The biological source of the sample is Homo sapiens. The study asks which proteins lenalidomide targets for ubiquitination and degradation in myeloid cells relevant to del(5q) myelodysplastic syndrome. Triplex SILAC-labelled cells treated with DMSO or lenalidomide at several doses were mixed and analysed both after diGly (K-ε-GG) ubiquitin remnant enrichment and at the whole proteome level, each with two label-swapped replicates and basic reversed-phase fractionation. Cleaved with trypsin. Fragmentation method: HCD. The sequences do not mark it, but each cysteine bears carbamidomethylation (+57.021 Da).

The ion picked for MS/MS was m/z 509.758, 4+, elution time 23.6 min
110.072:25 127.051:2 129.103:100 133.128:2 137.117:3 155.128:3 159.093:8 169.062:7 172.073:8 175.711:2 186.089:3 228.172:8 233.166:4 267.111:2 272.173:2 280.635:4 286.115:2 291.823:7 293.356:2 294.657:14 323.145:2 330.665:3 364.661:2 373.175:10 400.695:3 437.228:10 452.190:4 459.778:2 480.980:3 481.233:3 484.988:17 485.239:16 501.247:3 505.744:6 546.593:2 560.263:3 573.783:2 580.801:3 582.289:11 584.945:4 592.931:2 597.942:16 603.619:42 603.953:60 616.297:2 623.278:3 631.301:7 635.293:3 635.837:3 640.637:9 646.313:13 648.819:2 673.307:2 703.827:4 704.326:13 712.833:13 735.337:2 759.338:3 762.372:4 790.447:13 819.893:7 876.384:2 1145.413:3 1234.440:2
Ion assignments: 272.173 y2 +PR, 294.657 y4^2+ +CR, 437.228 y6^2+ +RE, 291.823 y6^3+, 631.301 y9^2+ +CLD, 712.833 y10^2+ +Y, 762.372 y11^2+ +V, 546.593 y12^3+ +N, 603.619 y14^3+ +GN, 646.313 y15^3+ +K, 484.988 y15^4+, 228.172 b2 +VK, 582.289 b10^2+, 703.827 y10-H2O^2+, 704.326 y10-NH3^2+, 286.115 internal GNN, 485.239 y15^4+ isotope, 603.953 y14^3+ isotope
Peptide call: VKGNNVYCLDRECRPR, almost certain
Formula: C83H138N30O26S2; Intensity explained: 45%; From protein: Coatomer subunit alpha (COPA, P53621); Protein positions: 573-588; Protein's organism: Homo sapiens; Precursor neutral mass: 2035.003 Da